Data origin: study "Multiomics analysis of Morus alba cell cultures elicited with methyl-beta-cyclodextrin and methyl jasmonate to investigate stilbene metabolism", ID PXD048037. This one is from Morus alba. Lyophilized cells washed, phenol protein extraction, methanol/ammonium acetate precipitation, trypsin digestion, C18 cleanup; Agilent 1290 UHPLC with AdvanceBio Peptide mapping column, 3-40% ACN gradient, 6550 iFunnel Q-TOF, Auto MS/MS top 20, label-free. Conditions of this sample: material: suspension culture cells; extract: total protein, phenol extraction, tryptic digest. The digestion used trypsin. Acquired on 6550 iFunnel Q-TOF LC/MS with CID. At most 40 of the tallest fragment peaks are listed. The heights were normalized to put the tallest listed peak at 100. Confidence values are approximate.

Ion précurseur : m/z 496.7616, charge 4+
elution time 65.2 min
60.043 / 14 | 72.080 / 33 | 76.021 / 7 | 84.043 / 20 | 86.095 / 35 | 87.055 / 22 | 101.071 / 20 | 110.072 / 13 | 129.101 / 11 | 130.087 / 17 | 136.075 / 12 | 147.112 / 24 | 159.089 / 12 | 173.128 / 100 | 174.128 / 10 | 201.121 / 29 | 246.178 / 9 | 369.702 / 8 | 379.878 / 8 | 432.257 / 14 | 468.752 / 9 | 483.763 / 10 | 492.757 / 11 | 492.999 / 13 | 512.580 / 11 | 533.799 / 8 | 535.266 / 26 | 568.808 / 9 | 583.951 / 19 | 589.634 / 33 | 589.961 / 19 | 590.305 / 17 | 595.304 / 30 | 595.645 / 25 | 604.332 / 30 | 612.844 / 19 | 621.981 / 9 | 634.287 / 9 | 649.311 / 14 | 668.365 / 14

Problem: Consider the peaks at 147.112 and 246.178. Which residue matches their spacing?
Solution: Here the gap is 99.066, a match for valine (V) with its residue mass of 99.068.

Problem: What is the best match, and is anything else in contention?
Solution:
  SLLRPDFHVAAQNCWVK	0.99

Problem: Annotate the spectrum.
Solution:
60.043,a_1
72.080,imm. V
84.043,imm. Q-NH3
86.095,imm. L/I
87.055,imm. N
101.071,imm. Q
110.072,imm. H
129.101,y_1-H2O
130.087,y_1-NH3
147.112,y_1
159.089,imm. W
173.128,a_2
201.121,b_2
246.178,y_2
432.257,y_3
483.763,b_8²⁺
535.266,y_4
568.808,b_10²⁺
595.304,y_15³⁺
604.332,b_11²⁺
649.311,y_5
668.365,b_12²⁺